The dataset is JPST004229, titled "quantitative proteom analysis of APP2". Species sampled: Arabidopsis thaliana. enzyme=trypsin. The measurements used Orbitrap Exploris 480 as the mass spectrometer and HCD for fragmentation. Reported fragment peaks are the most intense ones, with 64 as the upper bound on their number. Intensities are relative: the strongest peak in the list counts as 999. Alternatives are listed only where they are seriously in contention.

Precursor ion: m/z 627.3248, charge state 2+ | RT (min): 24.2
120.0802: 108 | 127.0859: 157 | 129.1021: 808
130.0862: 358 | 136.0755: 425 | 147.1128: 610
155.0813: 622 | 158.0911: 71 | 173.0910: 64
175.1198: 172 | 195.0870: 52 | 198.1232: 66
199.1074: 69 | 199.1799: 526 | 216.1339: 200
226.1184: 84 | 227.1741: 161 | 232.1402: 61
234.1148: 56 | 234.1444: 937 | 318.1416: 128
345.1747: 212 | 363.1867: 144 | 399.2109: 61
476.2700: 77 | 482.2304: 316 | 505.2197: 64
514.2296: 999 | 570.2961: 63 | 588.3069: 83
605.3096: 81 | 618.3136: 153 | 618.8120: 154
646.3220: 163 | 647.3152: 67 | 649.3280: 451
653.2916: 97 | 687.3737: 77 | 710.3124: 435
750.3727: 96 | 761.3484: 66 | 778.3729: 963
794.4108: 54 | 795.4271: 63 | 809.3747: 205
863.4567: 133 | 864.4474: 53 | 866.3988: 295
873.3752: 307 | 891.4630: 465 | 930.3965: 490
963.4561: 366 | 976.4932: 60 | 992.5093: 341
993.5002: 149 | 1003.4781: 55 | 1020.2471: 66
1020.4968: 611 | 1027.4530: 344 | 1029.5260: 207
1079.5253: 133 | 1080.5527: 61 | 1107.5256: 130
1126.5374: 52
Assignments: 129.1021 = y1-H2O, 130.0862 = y1-NH3, 136.0755 = imm(Y), 147.1128 = y1, 216.1339 = y2-H2O, 234.1444 = y2, 345.1747 = y3-H2O, 363.1867 = y3, 476.2700 = y4, 605.3096 = y5, 618.3136 = precursor-H2O(2+), 618.8120 = precursor-NH3(2+), 649.3280 = b5, 750.3727 = a6, 761.3484 = b6-NH3, 778.3729 = b6, 863.4567 = a7, 891.4630 = b7, 992.5093 = a8, 1003.4781 = b8-NH3, 1020.4968 = b8, 1079.5253 = y9-H2O, 1107.5256 = b9
Peptide matches:
- RLTYDEIQ(+0.98)SK	confident
Mods: deamidation on Q8
Precursor error: +4.1 ppm
Share of listed intensity explained: 50%
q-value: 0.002